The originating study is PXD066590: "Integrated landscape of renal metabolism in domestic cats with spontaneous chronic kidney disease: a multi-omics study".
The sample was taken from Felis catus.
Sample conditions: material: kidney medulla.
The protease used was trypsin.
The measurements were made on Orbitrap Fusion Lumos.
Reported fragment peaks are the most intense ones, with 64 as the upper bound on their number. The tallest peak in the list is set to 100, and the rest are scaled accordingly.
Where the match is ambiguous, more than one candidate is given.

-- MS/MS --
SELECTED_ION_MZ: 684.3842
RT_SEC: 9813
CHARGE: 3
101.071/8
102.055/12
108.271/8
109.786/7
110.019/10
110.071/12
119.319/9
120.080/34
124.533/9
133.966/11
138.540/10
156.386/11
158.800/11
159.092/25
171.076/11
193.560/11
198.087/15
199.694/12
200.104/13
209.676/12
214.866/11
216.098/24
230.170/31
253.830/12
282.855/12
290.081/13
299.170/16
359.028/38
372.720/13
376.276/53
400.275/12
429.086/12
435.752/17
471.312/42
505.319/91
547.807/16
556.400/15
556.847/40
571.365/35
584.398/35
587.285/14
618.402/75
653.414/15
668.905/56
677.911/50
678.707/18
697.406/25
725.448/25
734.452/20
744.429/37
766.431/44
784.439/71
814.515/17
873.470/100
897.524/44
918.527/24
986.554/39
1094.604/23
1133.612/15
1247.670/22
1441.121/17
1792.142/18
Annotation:
y1	376.276
y2	505.319
y3	618.402
y5	918.527
b2	400.275
b3	471.312
b4	584.398
b5	744.429
b6	873.470
b7	986.554
b9	1247.670
a4	556.400
prec-NH3+++	678.707
imm E	102.055
imm F	120.080
imm W	159.092
intact tag	230.170
Candidates, best first:
1. [TMT6plex]-AVALC[Carbamidomethyl]ELFNWLEK[TMT6plex] (confidence 0.99)
Modified residues: a TMT 6/10/11-plex tag on the N-terminus, carbamidomethylation on C5 and a TMT 6/10/11-plex tag on K13
Error: -0.9 ppm
Share of listed intensity explained: 43%
Backbone bonds with an ion: 11 of 12
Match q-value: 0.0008
From protein: X-prolyl aminopeptidase 1 (XPNPEP1, A0ABI7W044)
Position in protein: 386-398
Observed mass: 2050.131 Da
Residues whose order the peaks leave open: A1-V2